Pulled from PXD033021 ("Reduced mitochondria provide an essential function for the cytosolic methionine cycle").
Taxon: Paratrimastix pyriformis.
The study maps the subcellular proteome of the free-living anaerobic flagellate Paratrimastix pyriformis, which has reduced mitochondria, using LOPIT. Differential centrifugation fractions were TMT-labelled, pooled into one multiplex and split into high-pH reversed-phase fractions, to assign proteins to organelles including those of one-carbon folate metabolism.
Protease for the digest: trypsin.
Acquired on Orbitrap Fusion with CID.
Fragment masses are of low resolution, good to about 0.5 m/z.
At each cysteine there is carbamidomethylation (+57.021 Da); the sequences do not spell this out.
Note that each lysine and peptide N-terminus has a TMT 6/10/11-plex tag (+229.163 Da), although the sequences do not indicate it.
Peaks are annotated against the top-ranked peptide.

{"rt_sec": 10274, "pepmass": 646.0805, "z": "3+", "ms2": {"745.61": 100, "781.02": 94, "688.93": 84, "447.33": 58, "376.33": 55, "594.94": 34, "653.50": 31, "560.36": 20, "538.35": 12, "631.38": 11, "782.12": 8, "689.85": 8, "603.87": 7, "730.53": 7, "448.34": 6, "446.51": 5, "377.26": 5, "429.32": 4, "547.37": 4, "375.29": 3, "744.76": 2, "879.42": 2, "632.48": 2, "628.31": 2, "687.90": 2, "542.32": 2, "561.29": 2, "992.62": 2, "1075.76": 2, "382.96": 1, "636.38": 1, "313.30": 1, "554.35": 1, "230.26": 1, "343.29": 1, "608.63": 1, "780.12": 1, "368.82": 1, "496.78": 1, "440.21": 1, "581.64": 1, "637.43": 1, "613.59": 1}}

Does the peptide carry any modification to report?
No, nothing to report.

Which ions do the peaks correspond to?
y1 +K = 376.33, y2 +A = 447.33, y3 +L = 560.36, y4 +A = 631.38, y5 +V = 730.53, b1 +I = 343.29, b3 +PN = 554.35, b6 +PID = 879.42, b7 +I = 992.62, b8++ +T = 547.37, b9++ +L = 603.87, b10++ +V = 653.50, b11++ +A = 688.93, b12++ +L = 745.61, b13++ +A = 781.02, y2-H2O = 429.32, b8-H2O++ = 538.35, b9-H2O++ = 594.94, y1 M+1 = 377.26, y2 M+1 = 448.34, y3 M+1 = 561.29, y4 M+1 = 632.48

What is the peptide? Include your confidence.
IPNPIDITLVALAK (prob. 99%)